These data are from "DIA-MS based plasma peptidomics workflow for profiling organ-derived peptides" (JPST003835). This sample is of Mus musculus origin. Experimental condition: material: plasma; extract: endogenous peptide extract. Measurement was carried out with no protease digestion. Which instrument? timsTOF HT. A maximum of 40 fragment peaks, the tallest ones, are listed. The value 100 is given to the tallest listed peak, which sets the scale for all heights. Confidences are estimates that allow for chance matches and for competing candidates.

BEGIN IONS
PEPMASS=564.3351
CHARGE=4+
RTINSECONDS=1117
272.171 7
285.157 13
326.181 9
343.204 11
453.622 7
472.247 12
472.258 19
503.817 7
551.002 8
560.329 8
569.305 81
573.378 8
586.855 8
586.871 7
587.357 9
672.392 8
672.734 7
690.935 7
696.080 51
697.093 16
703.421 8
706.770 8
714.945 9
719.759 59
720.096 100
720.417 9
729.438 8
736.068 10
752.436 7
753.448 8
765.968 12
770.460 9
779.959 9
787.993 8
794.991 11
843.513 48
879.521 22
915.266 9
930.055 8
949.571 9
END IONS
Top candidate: PAATRPLAAAIRPVATKPEAPR [90%]
Modifications: none
Share of listed intensity explained: 69%
Cleavages seen: 9 of 21
Protein: Collagen alpha-3(VI) chain (Col6a3, E9PWQ3)
Protein positions: 3067-3088
Taxon: Mus musculus
Neutral mass: 2253.311 Da
Residues whose order the peaks leave open: T4-R5, P6-A9, A10-K17, P21-R22
Ion assignments:
720.096: y21+++ isotope
569.305: y5
719.759: y21+++
696.080: y20+++
843.513: b17++
879.521: y17++
285.157: y5++
472.247: y4
343.204: y3
326.181: y3-NH3
720.417: b15-NH3++
770.460: b16-H2O++
587.357: b12-NH3++ isotope
672.392: y19+++
586.855: b12-NH3++
703.421: y13++
272.171: y2